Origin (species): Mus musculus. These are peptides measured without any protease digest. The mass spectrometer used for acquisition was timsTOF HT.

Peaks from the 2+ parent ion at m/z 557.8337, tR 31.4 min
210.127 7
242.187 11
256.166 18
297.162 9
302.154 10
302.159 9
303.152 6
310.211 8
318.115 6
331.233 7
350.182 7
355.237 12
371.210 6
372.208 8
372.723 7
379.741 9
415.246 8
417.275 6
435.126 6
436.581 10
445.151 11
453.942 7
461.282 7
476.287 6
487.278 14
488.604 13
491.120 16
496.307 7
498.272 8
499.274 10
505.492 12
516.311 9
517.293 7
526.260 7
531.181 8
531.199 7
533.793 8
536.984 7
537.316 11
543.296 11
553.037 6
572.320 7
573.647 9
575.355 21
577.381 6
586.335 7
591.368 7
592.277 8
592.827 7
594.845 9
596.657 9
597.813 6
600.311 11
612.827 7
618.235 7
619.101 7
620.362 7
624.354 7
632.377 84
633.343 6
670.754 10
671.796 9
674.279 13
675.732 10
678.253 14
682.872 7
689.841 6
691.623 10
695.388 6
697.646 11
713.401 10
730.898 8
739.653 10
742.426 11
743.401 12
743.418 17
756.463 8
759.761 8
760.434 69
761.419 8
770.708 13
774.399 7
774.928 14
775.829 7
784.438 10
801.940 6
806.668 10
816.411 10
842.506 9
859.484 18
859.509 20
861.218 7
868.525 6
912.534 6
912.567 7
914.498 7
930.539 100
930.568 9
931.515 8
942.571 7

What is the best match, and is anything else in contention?
AIAVQGPFIKA (secure, 99%)

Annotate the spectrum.
b3 at 256.166, y3 at 331.233, b4 at 355.237, y7-NH3(2+) at 372.208, y4-NH3 at 461.282, y5 at 575.355, y6 at 632.377, y7-NH3 at 743.401, y7 at 760.434, b8 at 784.438, y8 at 859.509, y9 at 930.539